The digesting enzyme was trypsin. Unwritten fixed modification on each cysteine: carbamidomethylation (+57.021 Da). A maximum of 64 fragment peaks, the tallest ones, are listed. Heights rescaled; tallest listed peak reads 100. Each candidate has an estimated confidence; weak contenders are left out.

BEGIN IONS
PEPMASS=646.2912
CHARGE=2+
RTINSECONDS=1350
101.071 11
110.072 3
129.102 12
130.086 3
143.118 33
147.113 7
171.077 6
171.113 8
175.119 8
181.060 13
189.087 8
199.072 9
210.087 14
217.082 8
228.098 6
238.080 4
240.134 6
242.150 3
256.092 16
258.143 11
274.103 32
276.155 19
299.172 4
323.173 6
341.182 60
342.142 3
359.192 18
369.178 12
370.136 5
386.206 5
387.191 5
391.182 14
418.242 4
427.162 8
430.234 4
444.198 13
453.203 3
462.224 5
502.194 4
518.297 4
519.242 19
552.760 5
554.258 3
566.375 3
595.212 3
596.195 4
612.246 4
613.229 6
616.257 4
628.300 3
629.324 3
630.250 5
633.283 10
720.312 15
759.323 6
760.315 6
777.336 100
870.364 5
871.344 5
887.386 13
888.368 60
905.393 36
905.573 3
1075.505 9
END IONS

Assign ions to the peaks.
147.113 y1+ +K, 276.155 y2+ +E, 391.182 y3+ +D, 462.224 y4+ +A, 519.242 y5+ +G, 633.283 y6+ +N, 720.312 y7+ +S, 777.336 y8+ +G, 905.393 y9+ +Q, 453.203 y9++, 1075.505 y11+ +GI, 217.082 b2+ +ES, 274.103 b3+ +G, 387.191 b4+ +I, 129.102 y1-H2O+, 130.086 y1-NH3+, 258.143 y2-H2O+, 616.257 y6-NH3+, 759.323 y8-H2O+, 760.315 y8-NH3+, 887.386 y9-H2O+, 888.368 y9-NH3+, 444.198 y9-H2O++, 199.072 b2-H2O+, 256.092 b3-H2O+, 369.178 b4-H2O+, 554.258 b6-H2O+, 189.087 a2+, 359.192 a4+, 143.118 int(GI-CO), 171.113 int(GI), 242.150 int(IQ), 299.172 int(GIQ), 386.206 int(SGIQ), 101.071 imm(Q)

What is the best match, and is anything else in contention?
ESGIQGSNGADEK
Confidence: 99%
Other contenders: n/a